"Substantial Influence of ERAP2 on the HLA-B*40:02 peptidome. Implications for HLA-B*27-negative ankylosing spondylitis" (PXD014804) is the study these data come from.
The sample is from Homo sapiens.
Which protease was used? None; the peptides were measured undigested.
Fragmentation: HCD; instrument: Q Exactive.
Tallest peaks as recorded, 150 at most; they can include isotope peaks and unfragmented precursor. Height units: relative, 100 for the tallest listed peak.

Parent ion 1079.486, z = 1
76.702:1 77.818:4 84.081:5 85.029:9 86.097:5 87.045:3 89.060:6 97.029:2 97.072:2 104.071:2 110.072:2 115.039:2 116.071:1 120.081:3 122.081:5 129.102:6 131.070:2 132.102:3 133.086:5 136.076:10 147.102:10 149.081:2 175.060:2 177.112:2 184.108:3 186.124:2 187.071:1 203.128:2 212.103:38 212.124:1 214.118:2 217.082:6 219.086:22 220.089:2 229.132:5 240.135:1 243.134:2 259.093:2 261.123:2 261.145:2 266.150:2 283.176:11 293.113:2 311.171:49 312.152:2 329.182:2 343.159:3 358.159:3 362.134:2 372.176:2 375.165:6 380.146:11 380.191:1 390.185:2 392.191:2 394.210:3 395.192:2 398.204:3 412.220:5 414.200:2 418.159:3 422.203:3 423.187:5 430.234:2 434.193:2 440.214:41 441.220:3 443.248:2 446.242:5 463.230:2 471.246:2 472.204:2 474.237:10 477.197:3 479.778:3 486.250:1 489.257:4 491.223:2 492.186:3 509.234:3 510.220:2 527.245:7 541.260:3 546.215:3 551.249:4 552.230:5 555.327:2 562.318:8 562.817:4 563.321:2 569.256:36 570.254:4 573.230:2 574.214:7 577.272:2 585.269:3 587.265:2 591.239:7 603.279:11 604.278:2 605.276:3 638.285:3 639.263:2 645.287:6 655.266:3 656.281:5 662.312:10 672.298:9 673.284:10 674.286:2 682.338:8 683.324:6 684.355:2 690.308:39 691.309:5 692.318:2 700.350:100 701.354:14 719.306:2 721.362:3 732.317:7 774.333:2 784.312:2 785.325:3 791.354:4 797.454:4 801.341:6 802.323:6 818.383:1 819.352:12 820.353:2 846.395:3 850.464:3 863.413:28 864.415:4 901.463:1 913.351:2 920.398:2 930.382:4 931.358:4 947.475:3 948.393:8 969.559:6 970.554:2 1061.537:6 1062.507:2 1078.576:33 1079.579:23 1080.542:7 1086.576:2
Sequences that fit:
* SEYPNVEEL - near certain, 99%
Mods: none
Chemical formula: C47H70N10O19
Theoretical neutral mass: 1078.4819 Da
Explained intensity: 54%
Cleavages seen: 7 of 8
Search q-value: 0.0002
Protein: Rho guanine nucleotide exchange factor 12 (ARHGEF12, Q9NZN5)
Position in protein: 1002-1010
Protein's organism: Homo sapiens
Measured neutral mass: 1078.479 Da
Residues whose order the peaks leave open: S1-E2
Fragment ions:
| m/z | ion |
|---|---|
| 86.097 | imm L/I |
| 132.102 | y1 |
| 136.076 | imm Y |
| 217.082 | b2 |
| 243.134 | y2-H2O |
| 261.145 | y2 |
| 311.171 | PNV internal |
| 343.159 | NVE internal |
| 358.159 | VEE internal |
| 372.176 | y3-H2O |
| 375.165 | YPN internal |
| 380.146 | b3 |
| 390.185 | y3 |
| 440.214 | PNVE internal |
| 441.220 | PNVE internal iso1 |
| 471.246 | y4-H2O |
| 472.204 | NVEE internal |
| 474.237 | YPNV internal |
| 477.197 | b4 |
| 489.257 | y4 |
| 569.256 | PNVEE internal |
| 573.230 | b5-H2O |
| 574.214 | b5-NH3 |
| 591.239 | b5 |
| 662.312 | a6 |
| 672.298 | b6-H2O |
| 673.284 | b6-NH3 |
| 674.286 | b6-NH3 iso1 |
| 682.338 | y6-H2O |
| 683.324 | y6-NH3 |
| 690.308 | b6 |
| 691.309 | b6 iso1 |
| 692.318 | b6 iso2 |
| 700.350 | y6 |
| 701.354 | y6 iso1 |
| 791.354 | a7 |
| 801.341 | b7-H2O |
| 802.323 | b7-NH3 |
| 819.352 | b7 |
| 820.353 | b7 iso1 |
| 846.395 | y7-NH3 |
| 863.413 | y7 |
| 864.415 | y7 iso1 |
| 920.398 | a8 |
| 930.382 | b8-H2O |
| 931.358 | b8-NH3 |
| 948.393 | b8 |